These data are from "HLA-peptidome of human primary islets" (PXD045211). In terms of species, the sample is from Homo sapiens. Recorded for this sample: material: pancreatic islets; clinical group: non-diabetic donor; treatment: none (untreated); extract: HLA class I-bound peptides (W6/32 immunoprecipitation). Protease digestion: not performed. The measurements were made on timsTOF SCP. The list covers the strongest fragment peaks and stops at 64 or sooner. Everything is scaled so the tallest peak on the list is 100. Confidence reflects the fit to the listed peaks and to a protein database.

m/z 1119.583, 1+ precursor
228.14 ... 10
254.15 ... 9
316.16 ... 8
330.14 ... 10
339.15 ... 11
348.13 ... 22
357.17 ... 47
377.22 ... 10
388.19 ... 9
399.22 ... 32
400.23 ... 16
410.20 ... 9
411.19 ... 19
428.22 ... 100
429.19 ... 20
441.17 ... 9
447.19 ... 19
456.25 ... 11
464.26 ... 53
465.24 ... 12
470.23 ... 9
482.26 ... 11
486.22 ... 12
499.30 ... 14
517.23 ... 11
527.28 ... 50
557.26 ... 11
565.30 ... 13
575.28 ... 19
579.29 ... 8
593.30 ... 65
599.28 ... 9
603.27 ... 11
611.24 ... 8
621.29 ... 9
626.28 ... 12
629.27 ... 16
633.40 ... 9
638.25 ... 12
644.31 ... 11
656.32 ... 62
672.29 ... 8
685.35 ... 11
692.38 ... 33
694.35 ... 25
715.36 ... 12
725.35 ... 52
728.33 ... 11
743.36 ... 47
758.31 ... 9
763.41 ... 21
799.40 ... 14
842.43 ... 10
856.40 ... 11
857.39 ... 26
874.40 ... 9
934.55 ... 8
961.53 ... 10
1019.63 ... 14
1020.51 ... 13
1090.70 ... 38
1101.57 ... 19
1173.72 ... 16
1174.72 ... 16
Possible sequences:
1. VQEAVESMVK (0.99)
Calculated mass: 1118.5642 Da | Bond coverage: 8 of 9 | Protein's organism: Homo sapiens | Measured neutral mass: 1118.576 Da | Residues the ladder does not order: V9-K10
Ions assigned:
* 228.14 = b2
* 348.13 = internal-ESM
* 357.17 = b3
* 377.22 = y3
* 428.22 = b4
* 447.19 = internal-VESM
* 464.26 = y4
* 499.30 = a5
* 527.28 = b5
* 575.28 = y5-H2O
* 593.30 = y5
* 656.32 = b6
* 692.38 = y6
* 715.36 = a7
* 725.35 = b7-H2O
* 743.36 = b7
* 763.41 = y7
* 856.40 = b8-H2O
* 857.39 = b8-NH3
* 874.40 = b8
* 1020.51 = y9
* 1101.57 = precursor-H2O